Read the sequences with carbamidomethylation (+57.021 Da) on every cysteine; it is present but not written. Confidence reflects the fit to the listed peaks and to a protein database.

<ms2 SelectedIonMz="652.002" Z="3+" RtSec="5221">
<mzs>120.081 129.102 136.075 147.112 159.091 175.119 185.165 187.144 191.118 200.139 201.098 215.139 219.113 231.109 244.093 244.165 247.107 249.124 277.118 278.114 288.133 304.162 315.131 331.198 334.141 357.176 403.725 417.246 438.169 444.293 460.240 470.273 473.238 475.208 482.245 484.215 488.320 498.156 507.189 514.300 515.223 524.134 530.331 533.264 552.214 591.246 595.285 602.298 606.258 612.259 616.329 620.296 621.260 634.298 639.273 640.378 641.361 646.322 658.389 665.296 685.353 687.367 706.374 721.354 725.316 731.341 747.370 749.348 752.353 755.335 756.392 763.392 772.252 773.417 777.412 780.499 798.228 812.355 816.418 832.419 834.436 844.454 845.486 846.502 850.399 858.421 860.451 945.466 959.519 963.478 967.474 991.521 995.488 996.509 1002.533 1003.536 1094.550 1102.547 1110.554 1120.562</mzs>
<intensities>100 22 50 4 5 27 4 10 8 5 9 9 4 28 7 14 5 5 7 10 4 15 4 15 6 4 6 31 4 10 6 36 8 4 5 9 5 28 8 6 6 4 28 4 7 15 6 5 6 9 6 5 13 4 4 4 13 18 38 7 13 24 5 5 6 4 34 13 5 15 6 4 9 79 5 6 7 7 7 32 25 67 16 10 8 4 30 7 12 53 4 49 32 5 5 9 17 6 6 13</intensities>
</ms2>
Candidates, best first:
- LTSKADAFEFADQILER [0.99]
Modified residues: none; Cleavages seen: 12 of 16; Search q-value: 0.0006; Source protein: TPM domain-containing protein (KIW84_064017, A0A9D4WBK9); Species: Pisum sativum; Neutral mass: 1952.984 Da; Order taken from the database: L1-T2, S3-D6
Fragment ions: y1+ (175.119), y2+ (304.162), y3+ (417.246), y4+ (530.331), y5+ (658.389), y6+ (773.417), y7+ (844.454), y8+ (991.521), y9+ (1120.562), b2+ (215.139), b6+ (616.329), b7+ (687.367), b8+ (834.436), b9+ (963.478), b9++ (482.245), b10+ (1110.554), y5-H2O+ (640.378), y5-NH3+ (641.361), y6-NH3+ (756.392), y9-H2O+ (1102.547), b8-H2O+ (816.418), b9-H2O+ (945.466), b9-H2O++ (473.238), a2+ (187.144), precursor-NH3+++ (646.322), internal-AF-CO (191.118), internal-KA (200.139), internal-AF (219.113), internal-DQ (244.093), internal-FE-CO (249.124), internal-FE (277.118), internal-ADQ (315.131), internal-DAF (334.141), internal-DQI (357.176), imm. F (120.081)

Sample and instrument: Species of origin: Lathyrus oleraceus. The sample: material: chloroplast membrane fraction; extract: sucrose gradient membrane fraction, in-gel tryptic digest. Protein digestion was performed with trypsin. The experiment used Orbitrap Eclipse as its mass spectrometer.